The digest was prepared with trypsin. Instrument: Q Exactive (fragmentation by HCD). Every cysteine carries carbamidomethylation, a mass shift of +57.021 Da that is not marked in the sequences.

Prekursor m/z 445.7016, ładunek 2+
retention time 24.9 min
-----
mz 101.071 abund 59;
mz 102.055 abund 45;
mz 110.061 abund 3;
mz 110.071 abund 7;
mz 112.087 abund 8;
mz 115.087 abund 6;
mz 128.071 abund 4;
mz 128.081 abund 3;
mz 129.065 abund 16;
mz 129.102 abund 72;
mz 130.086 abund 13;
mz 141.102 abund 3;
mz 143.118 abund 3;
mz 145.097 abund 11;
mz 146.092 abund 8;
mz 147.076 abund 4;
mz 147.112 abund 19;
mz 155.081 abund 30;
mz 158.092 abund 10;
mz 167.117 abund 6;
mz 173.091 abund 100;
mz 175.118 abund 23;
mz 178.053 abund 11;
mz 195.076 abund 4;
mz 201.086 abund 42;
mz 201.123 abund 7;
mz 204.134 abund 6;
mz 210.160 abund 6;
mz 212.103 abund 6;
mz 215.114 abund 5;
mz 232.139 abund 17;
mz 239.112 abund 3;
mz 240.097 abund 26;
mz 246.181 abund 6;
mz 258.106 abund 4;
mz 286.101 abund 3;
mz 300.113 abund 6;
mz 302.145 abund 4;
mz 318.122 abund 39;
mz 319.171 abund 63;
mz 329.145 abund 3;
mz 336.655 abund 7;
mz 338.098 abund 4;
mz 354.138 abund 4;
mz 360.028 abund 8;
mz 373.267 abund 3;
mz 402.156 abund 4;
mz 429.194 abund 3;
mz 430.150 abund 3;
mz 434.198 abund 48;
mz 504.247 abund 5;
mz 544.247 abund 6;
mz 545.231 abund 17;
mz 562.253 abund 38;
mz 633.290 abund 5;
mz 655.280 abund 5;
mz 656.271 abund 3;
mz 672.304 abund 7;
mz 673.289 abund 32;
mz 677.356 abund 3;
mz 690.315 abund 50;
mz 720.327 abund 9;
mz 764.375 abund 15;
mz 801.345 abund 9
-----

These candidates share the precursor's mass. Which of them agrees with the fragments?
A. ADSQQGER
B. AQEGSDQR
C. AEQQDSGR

Candidate C, AEQQDSGR. For the b and y ions, the match counts are 2 for A, 3 for B and 8 for C.

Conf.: 0.99
Fragment annotation: 101.071 (Q immonium), 102.055 (E immonium), 112.087 (R-17 immonium), 158.092 (y1-17), 173.091 (a2), 175.118 (y1), 201.086 (b2), 215.114 (y2-17), 232.139 (y2), 240.097 (internal-EQ-18), 258.106 (internal-EQ), 302.145 (y3-17), 319.171 (y3), 329.145 (b3), 336.655 (y6-18(2+)), 434.198 (y4), 544.247 (y5-18), 545.231 (y5-17), 562.253 (y5), 672.304 (y6-18), 673.289 (y6-17), 690.315 (y6), 801.345 (y7-18)